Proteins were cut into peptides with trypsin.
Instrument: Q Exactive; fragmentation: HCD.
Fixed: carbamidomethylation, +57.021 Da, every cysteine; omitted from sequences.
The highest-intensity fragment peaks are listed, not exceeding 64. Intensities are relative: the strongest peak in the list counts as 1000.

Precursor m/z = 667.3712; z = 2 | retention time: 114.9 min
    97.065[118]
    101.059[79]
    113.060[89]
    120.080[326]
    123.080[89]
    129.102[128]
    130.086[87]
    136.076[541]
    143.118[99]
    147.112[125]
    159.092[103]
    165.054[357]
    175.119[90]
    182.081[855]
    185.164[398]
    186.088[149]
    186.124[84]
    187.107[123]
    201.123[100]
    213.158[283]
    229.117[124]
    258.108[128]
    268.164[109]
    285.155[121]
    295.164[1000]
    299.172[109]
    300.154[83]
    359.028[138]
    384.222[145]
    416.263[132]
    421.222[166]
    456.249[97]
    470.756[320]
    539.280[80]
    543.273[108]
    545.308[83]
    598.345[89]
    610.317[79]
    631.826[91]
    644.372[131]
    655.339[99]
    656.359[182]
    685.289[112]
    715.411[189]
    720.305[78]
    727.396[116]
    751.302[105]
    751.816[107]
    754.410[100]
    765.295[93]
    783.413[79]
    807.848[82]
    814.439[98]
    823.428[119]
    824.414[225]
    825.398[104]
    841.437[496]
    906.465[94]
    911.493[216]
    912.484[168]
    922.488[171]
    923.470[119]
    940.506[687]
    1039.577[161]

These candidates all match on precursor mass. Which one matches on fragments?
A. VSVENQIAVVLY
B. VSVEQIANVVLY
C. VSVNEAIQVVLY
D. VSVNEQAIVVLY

Option: B; peptide: VSVEQIANVVLY.

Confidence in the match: near certain
Annotation: 182.081 y1 +Y, 295.164 y2 +L, 187.107 b2 +VS, 543.273 b5 +VEQ, 656.359 b6 +I, 727.396 b7 +A, 841.437 b8 +N, 940.506 b9 +V, 1039.577 b10 +V, 268.164 b3-H2O, 823.428 b8-H2O, 824.414 b8-NH3, 922.488 b9-H2O, 185.164 internal-VL-CO, 186.088 internal-AN, 201.123 internal-VE-CO, 213.158 internal-VL, 229.117 internal-VE, 258.108 internal-EQ, 285.155 internal-ANV, 299.172 internal-IAN, 384.222 internal-ANVV, 136.076 imm Y